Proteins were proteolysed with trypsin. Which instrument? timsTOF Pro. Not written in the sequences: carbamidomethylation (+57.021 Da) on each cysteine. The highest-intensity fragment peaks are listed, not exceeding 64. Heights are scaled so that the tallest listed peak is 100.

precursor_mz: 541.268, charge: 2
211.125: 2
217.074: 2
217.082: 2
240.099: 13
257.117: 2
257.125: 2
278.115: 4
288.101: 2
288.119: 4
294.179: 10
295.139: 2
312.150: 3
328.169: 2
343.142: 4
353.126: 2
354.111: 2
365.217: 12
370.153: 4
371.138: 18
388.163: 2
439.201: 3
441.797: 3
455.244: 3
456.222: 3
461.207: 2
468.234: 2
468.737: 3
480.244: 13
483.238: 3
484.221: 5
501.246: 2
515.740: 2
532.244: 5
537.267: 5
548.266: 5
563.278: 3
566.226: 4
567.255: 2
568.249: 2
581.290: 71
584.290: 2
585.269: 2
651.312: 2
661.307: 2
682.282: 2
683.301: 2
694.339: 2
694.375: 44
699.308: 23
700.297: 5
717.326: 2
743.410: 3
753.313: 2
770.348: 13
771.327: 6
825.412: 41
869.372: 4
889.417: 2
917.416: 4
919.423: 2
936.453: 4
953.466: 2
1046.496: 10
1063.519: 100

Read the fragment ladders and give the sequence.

Converting the precursor at m/z 541.268 (2+) to neutral mass gives 1080.521 Da.

y ions, from the C-terminus, starting at water plus a proton (19.018):
y2 294.179: +275.161 = a gap that could be F + K
y3 365.217: +71.038 = A
y4 480.244: +115.027 = D
y5 581.290: +101.046 = T
y6 694.375: +113.085 = L/I
y7 825.412: +131.037 = M
y8 953.466: +128.054 = Q
From the last y ion to the whole peptide (MH+): 128.06 = Q

b ions: N-terminus first, starting mass one proton (1.007):
b2 257.125: +256.118 = perhaps Q + Q
b3 388.163: +131.038 = M
b4 501.246: +113.083 = L/I
b6 717.326: +216.080 = a gap that could be D + T, or E + S
Delta (MH+ - H2O - last b): 346.19 = an unassigned stretch

These steps get as far as QQMLTDA<275.161>, leaving the gaps open. Read L as L or I.

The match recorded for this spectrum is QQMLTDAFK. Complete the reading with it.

275.161 = FK (calculated 275.163)
The whole peptide comes to 1080.527 Da, against 1080.521 measured.

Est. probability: 0.99
Fragment annotation: 581.290 is y5, 694.375 is y6, 825.412 is y7, 699.308 is b6-H2O, 371.138 is b3-NH3, 480.244 is y4, 770.348 is b7-H2O, 240.099 is b2-NH3, 365.217 is y3, 294.179 is y2, 771.327 is b7-NH3, 700.297 is b6-NH3, 484.221 is b4-NH3, 370.153 is b3-H2O, 917.416 is b8-H2O, 288.119 is int. TDA, 936.453 is y8-NH3, 563.278 is y5-H2O, 483.238 is b4-H2O, 468.737 is y8-H2O^2+ isotope, 468.234 is y8-H2O^2+, 717.326 is b6, 584.290 is b5-H2O, 953.466 is y8, 585.269 is b5-NH3, 388.163 is b3, 461.207 is int. MLTD, 501.246 is b4, 217.082 is int. TD, 257.125 is b2